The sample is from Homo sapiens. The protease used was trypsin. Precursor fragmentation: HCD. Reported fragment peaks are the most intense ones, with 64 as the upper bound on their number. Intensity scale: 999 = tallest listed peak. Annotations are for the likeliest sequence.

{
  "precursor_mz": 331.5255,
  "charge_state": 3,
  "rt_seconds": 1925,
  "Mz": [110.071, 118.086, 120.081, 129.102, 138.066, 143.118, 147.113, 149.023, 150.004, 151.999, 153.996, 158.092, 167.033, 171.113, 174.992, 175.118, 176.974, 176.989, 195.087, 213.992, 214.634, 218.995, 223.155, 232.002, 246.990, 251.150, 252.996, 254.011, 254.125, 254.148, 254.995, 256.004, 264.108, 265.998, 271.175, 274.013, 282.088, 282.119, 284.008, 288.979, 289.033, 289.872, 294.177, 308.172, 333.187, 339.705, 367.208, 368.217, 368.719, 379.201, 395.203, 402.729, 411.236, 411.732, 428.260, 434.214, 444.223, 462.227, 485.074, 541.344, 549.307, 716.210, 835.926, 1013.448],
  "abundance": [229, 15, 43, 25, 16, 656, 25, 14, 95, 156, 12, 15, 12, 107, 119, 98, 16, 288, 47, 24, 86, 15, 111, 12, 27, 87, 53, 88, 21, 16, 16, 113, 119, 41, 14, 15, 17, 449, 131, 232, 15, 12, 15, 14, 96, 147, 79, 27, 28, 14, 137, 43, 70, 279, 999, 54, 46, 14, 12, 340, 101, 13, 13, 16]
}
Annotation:
m/z 175.12: y1+
m/z 428.26: y4+
m/z 214.63: y4++
m/z 541.34: y5+
m/z 271.18: y5++
m/z 339.71: y6++
m/z 368.22: y7++
m/z 411.73: y8++
m/z 171.11: b2+
m/z 158.09: y1-NH3+
m/z 411.24: y4-NH3+
m/z 402.73: y8-H2O++
m/z 434.21: b5-H2O+
m/z 143.12: a2+
m/z 195.09: GH internal
m/z 223.16: HL-CO internal
m/z 251.15: HL internal
m/z 254.15: PGV internal
m/z 264.11: SGH-H2O internal
m/z 282.12: SGH internal
m/z 308.17: GHL internal
m/z 395.20: LSGH internal
m/z 110.07: Imm-H
Candidate: GLSGHLPGVR
Confidence: 99%
Mods: none
Formula: C43H73N15O12
Calculated monoisotopic mass: 991.5563 Da
Error: -1.7 ppm
Matched intensity: 66%
Source protein: Zinc finger FYVE domain-containing protein 1 (ZFYVE1, Q9HBF4)
Organism: Homo sapiens
Stretches of unproven order: G1-L2, P7-V9